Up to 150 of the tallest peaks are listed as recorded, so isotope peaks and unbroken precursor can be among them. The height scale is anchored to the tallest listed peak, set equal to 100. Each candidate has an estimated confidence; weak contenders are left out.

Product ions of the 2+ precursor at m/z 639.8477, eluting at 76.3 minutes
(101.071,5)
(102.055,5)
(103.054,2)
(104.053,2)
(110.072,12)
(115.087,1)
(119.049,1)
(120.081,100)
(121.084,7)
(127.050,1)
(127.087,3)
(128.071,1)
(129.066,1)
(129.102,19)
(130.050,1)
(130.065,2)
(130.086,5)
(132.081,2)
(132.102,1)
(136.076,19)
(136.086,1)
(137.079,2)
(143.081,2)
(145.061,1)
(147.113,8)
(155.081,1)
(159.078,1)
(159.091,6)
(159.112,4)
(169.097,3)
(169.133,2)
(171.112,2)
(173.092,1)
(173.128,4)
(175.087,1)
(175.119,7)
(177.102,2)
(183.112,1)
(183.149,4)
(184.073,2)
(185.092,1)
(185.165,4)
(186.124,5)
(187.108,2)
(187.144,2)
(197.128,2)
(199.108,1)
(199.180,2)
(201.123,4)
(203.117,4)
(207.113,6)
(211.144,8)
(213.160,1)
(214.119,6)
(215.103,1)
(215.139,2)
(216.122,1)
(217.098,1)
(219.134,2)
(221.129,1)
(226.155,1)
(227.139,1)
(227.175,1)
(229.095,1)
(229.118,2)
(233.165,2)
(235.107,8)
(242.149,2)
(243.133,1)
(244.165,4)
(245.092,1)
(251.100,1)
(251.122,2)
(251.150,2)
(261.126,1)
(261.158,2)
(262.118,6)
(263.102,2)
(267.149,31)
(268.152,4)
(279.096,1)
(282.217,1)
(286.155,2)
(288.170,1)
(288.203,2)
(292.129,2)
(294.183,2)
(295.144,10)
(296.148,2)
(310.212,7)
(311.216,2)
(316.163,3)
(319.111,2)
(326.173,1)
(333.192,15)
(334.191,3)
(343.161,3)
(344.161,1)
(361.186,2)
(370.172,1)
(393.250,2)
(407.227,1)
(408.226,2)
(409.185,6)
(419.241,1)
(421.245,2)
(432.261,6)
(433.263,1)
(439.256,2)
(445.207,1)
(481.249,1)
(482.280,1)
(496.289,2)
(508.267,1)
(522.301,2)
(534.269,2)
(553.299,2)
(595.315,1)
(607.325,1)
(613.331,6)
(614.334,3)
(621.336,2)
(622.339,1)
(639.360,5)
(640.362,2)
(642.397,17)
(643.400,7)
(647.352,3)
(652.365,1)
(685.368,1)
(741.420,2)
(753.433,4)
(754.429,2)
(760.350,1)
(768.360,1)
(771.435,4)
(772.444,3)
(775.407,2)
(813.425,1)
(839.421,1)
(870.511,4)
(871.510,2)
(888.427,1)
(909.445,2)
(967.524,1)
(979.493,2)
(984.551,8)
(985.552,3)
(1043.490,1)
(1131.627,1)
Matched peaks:
147.113 → y1
333.192 → y2
432.261 → y3
642.397 → y5
771.435 → y6
870.511 → y7
984.551 → y8
1131.627 → y9
295.144 → b2
409.185 → b3
129.102 → y1-H2O
130.086 → y1-NH3
316.163 → y2-NH3
753.433 → y6-H2O
967.524 → y8-NH3
267.149 → a2
183.149 → PL-CO internal
185.165 → LV-CO internal
186.124 → NV-CO internal
201.123 → VE-CO internal
211.144 → PL internal
213.160 → LV internal
214.119 → NV internal
229.118 → VE internal
262.118 → FN internal
286.155 → VW internal
310.212 → PLV internal
326.173 → VEP internal
343.161 → NVE internal
361.186 → FNV internal
439.256 → VEPL internal
496.289 → PLVW internal
102.055 → imm. E
120.081 → imm. F
159.091 → imm. W
121.084 → imm. F isotope
268.152 → a2 isotope
296.148 → b2 isotope
311.216 → PLV internal isotope
344.161 → NVE internal isotope
433.263 → y3 isotope
643.400 → y5 isotope
754.429 → y6-H2O isotope
772.444 → y6 isotope
871.510 → y7 isotope
985.552 → y8 isotope
Likeliest peptide: FFNVEPLVWK [0.99]
Modified residues: none
Theoretical neutral mass: 1277.6808 Da
Share of listed intensity explained: 62%
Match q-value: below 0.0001
From protein: Nuclear pore complex protein Nup98-Nup96 (Nup98-96, Q9VCH5)
Residues: 1185-1194
Taxon: Drosophila melanogaster
Precursor neutral mass: 1277.681 Da
Residues the ladder does not order: P6-L7

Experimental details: Source species: Drosophila melanogaster. The digestion used trypsin. MS/MS on Q Exactive, fragmentation by HCD.